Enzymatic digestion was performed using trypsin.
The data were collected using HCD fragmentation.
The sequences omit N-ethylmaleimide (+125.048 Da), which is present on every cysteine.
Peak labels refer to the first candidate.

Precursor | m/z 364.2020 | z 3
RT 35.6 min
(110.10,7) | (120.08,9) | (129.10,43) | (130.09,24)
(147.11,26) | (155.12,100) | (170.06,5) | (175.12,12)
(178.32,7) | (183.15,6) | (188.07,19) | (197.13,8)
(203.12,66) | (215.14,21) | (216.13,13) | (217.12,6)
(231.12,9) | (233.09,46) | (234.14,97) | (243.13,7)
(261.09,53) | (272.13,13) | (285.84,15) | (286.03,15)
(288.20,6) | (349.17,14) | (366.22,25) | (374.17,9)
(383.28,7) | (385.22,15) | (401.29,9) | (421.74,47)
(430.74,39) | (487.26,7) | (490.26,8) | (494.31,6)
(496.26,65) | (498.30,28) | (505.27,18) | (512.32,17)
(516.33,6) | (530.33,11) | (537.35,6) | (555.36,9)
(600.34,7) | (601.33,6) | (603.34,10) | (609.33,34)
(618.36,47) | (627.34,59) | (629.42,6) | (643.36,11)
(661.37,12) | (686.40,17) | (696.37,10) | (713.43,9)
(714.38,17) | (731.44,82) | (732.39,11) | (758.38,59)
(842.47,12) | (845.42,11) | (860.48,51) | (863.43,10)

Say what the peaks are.
129.10 is y1-H2O+, 130.09 is y1-NH3+, 147.11 is y1+, 203.12 is a2+, 215.14 is int(EL-CO), 216.13 is y2-H2O+, 217.12 is y2-NH3+, 231.12 is b2+, 233.09 is int(ME-CO), 234.14 is y2+, 243.13 is int(EL), 261.09 is int(ME), 272.13 is int(RN[+0.9840]), 349.17 is y3+, 366.22 is y6++, 374.17 is int(MEL), 383.28 is int(LIR), 385.22 is int(IRN[+0.9840]), 421.74 is y7-H2O++, 430.74 is y7++, 487.26 is y4-H2O+, 496.26 is y8++, 498.30 is int(LIRN[+0.9840]), 505.27 is y4+, 512.32 is int(ELIR), 600.34 is y5-H2O+, 601.33 is y5-NH3+, 618.36 is y5+, 713.43 is y6-H2O+, 731.44 is y6+, 842.47 is y7-H2O+, 860.48 is y7+

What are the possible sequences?
VMELIRN[+0.9840]SK (prob. 99%)